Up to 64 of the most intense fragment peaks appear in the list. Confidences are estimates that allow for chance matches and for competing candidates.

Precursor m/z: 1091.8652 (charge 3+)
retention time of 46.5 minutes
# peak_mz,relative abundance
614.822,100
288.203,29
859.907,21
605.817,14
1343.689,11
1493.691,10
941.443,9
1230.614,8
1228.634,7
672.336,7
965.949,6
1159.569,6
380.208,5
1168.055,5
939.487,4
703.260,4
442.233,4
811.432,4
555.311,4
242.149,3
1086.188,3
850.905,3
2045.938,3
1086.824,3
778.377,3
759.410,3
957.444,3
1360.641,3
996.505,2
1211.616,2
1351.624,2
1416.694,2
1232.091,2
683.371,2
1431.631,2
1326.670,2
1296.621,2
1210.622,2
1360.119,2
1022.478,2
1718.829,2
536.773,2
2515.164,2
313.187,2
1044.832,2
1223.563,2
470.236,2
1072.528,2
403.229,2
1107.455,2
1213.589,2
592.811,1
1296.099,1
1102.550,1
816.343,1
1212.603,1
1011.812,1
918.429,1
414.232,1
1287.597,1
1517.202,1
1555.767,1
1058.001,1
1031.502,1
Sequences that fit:
1) AAVAELQQQGYALPDYPDDPRTDAERDIR (almost certain)
Share of listed intensity explained: 90%
Bond coverage: 18 of 28
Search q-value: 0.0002
Protein match: Isocitrate dehydrogenase [NADP] (icd, Q0RKL6)
Residues: 95-123
Organism: Frankia alni
Measured neutral mass: 3272.574 Da
Order not shown by the fragments: A1-V3, P14-D15, P17-D18, P20-D23, A24-R26, I28-R29
Peaks accounted for:
m/z 242.149: b3+
m/z 288.203: y2+
m/z 313.187: b4+
m/z 380.208: y6++
m/z 403.229: y3+
m/z 414.232: a5+
m/z 442.233: b5+
m/z 470.236: internal-DPRT
m/z 555.311: b6+
m/z 605.817: y10-H2O++
m/z 614.822: y10++
m/z 672.336: y11++
m/z 683.371: b7+
m/z 703.260: internal-PDYPDD
m/z 759.410: y6+
m/z 778.377: y13++
m/z 811.432: b8+
m/z 850.905: y14-H2O++
m/z 859.907: y14++
m/z 939.487: b9+
m/z 957.444: y16-NH3++
m/z 965.949: y16++
m/z 996.505: b10+
m/z 1022.478: y17++
m/z 1058.001: y18++
m/z 1086.188: prec-NH3+++
m/z 1159.569: b11+
m/z 1168.055: y20++
m/z 1210.622: y10-H2O+
m/z 1211.616: y10-NH3+
m/z 1212.603: b12-H2O+
m/z 1213.589: b12-NH3+
m/z 1223.563: y21-NH3++
m/z 1228.634: y10+
m/z 1230.614: b12+
m/z 1232.091: y21++
m/z 1287.597: y22-NH3++
m/z 1296.099: y22++
m/z 1326.670: b13-NH3+
m/z 1343.689: b13+
m/z 1351.624: y23-NH3++
m/z 1360.119: y23++
m/z 1416.694: y24++
m/z 1493.691: b27++
m/z 1555.767: b15+
m/z 1718.829: b16+
m/z 2045.938: b19+
m/z 2515.164: b23+

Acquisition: The analysed material came from Frankia alni. The sample: strain: ACN14a. The proteins underwent trypsin digestion. Which instrument? Q Exactive HF.